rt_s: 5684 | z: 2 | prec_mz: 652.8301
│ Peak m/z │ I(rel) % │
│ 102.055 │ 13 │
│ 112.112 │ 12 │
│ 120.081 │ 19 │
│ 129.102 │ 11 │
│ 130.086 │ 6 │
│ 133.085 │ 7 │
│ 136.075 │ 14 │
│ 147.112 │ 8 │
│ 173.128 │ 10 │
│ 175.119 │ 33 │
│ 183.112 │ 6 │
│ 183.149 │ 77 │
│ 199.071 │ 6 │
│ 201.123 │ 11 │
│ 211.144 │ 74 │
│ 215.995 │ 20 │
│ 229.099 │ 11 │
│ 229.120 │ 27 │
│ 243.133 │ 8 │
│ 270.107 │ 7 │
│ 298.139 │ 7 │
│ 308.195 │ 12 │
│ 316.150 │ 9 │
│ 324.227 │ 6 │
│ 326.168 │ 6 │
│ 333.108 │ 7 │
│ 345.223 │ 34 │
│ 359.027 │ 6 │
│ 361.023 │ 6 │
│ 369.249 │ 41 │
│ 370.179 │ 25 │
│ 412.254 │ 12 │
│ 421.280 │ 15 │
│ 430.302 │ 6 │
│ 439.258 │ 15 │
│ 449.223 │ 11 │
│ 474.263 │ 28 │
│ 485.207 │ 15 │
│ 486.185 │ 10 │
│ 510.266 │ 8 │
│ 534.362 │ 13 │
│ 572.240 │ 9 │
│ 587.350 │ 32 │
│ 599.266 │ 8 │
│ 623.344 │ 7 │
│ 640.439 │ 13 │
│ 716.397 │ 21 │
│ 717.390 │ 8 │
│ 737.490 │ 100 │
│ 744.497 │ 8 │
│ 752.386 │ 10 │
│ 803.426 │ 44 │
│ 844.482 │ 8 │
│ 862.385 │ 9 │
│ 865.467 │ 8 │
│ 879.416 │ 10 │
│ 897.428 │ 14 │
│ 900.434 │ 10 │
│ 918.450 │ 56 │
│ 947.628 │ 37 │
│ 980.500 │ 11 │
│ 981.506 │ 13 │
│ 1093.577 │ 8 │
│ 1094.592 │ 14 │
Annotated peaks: 102.055 is Imm-E | 175.119 is y1+ | 298.139 is internal LDS-H2O | 316.150 is internal LDS | 345.223 is y3+ | 474.263 is y4+ | 587.350 is y5+ | 716.397 is y6+ | 803.426 is y7+ | 900.434 is y8-H2O+ | 918.450 is y8+
Proposed sequence: C(cam)ILDSELEGIR (prob. 99%)
Modified residues: carbamidomethylation on C1 | Molecular formula: C54H93N15O20S | Monoisotopic mass: 1303.6442 Da | Precursor error: +1.1 ppm | Matched intensity: 26% | Protein match: 2-amino-3-ketobutyrate coenzyme A ligase, mitochondrial (Gcat, O88986) | Location: 26-36 | Protein's organism: Mus musculus

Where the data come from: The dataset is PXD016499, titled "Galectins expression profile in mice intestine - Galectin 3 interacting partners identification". Biological source: Mus musculus. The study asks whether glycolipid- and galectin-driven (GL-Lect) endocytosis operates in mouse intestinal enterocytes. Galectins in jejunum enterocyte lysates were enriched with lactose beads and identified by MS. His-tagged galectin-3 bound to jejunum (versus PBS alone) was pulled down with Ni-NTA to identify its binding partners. Conditions of this sample: strain: C57BL/6; material: jejunum enterocytes. Protein digestion was performed with trypsin. Ions fragmented via HCD.